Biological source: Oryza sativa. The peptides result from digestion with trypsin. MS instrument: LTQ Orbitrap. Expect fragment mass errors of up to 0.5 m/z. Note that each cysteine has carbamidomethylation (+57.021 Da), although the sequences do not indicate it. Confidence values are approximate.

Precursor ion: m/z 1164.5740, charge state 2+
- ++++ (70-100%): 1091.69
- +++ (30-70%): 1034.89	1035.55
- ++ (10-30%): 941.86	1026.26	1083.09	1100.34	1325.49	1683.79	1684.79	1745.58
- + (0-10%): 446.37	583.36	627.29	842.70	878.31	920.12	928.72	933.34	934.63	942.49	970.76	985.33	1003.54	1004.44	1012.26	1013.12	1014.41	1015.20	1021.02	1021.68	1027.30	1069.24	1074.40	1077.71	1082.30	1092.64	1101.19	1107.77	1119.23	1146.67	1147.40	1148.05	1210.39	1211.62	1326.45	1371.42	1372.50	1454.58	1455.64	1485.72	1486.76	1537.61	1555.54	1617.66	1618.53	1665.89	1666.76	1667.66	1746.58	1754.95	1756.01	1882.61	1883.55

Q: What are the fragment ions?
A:
446.37	y3
583.36	y4
1003.54	y7
1485.72	y11
1683.79	y13
1754.95	y14
934.63	y15 2+
1014.41	y16 2+
1210.39	b12
1325.49	b13
1454.58	b14
1617.66	b15
1745.58	b16
1882.61	b17
941.86	b17 2+
1034.89	b18 2+
1091.69	b19 2+
985.33	y7-H2O
1100.34	y8-H2O
1666.76	y13-NH3
627.29	b7-H2O
1004.44	y7 isotope
1101.19	y8-H2O isotope
1326.45	b13 isotope
1455.64	b14 isotope
1486.76	y11 isotope
1618.53	b15 isotope
1667.66	y13-NH3 isotope
1684.79	y13 isotope
1746.58	b16 isotope
1756.01	y14 isotope
1883.55	b17 isotope

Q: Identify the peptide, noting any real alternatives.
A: GGSVCLAPTNPRDEYQHWIK
Estimated probability: 99%

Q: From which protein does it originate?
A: Ricin B-like lectin R40C1 (R40C1, Q10M12), residues 216 to 235; the same sequence is also encoded elsewhere (other genes: 2).

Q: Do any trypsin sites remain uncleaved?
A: 1 in total, after R12.

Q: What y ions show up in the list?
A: y3, y4, y7, y11, y13, y14, y15 and y16.

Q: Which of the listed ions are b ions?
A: b12, b13, b14, b15, b16, b17, b18 and b19.